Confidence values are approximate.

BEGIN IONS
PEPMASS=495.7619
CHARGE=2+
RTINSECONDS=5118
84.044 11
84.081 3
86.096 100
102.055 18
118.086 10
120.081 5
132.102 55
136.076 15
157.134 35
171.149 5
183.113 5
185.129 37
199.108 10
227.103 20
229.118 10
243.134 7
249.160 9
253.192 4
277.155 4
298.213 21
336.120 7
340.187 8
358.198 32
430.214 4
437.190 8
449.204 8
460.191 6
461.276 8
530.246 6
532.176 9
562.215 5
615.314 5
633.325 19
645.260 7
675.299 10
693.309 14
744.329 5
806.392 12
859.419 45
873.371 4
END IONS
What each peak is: {"132.102": "y1", "358.198": "y3", "530.246": "y5", "693.309": "y6", "806.392": "y7", "185.129": "b2", "298.213": "b3", "461.276": "b4", "633.325": "b6", "859.419": "b8", "243.134": "y2-H2O", "340.187": "y3-H2O", "675.299": "y6-H2O", "615.314": "b6-H2O", "157.134": "a2", "199.108": "internal PE-CO", "227.103": "internal PE", "249.160": "internal LY-CO", "277.155": "internal LY", "336.120": "internal YGD", "449.204": "internal LYGD", "84.044": "immonium E-H2O", "86.096": "immonium L/I", "102.055": "immonium E", "136.076": "immonium Y"}
Best match: ALLYGDPEL - very strong
Modified residues: none
Molecular formula: C46H71N9O15
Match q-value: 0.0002
Measured neutral mass: 989.509 Da

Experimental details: The analysed material came from Homo sapiens. The study characterises the HLA class I immunopeptidome of an Ewing sarcoma cell line expressing HLA-A*02:01 to find presented epitopes of the tumour-associated antigen LOXHD1. Cells were analysed before and after interferon gamma exposure, and the eluted peptides were fractionated into pools before LC-MS. Experimental condition: run type: fraction series; strain: SK-N-MC expressing HLA-A*02:01; material: cells; health: Ewing sarcoma; treatment: interferon gamma; dose: 100 IU/mL; time: 24 h; extract: HLA class I peptides (bb7.2 immunoprecipitation); fraction: 3. The peptides were analyzed without enzymatic digestion. The mass spectrometer used was Orbitrap Fusion, with HCD as the fragmentation method.